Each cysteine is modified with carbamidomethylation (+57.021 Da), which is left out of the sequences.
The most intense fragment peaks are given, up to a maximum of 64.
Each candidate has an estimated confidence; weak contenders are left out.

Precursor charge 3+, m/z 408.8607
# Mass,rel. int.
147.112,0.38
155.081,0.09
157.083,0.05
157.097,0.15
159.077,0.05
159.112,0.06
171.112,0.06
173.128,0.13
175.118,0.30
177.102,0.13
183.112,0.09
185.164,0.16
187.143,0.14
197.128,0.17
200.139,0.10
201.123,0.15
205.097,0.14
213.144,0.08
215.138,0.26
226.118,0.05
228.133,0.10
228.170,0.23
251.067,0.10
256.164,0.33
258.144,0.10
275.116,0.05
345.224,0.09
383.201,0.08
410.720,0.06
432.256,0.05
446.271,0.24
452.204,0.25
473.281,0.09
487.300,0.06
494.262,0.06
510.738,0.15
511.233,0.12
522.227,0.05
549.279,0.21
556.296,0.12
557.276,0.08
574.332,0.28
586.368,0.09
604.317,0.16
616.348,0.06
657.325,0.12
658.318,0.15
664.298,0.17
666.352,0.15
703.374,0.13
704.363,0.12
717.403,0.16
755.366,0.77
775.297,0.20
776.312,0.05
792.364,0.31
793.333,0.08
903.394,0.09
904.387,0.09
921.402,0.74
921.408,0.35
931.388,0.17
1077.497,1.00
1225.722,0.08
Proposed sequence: FGVEQDRMDK
Certainty: 99%
Mods: none
Theoretical neutral mass: 1223.5605 Da
Share of listed intensity explained: 28%
Observed mass: 1223.560 Da
Order not fixed by the main ion series: Q5-D6, R7-D9
Ions assigned: 1077.497 y9 | 147.112 y1 | 921.408 y7 | 792.364 y6 | 452.204 y7-H2O²⁺ | 549.279 y4 | 510.738 y8²⁺ | 205.097 b2 | 177.102 a2 | 904.387 y7-NH3 | 903.394 y7-H2O

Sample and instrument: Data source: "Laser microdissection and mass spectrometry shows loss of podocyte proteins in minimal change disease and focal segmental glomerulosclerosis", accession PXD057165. Sample origin: Homo sapiens. Conditions of this sample: material: kidney glomeruli (laser-microdissected, FFPE biopsy); clinical group: membranous nephropathy. Proteolysis was carried out with trypsin. The peptides were measured on Q Exactive.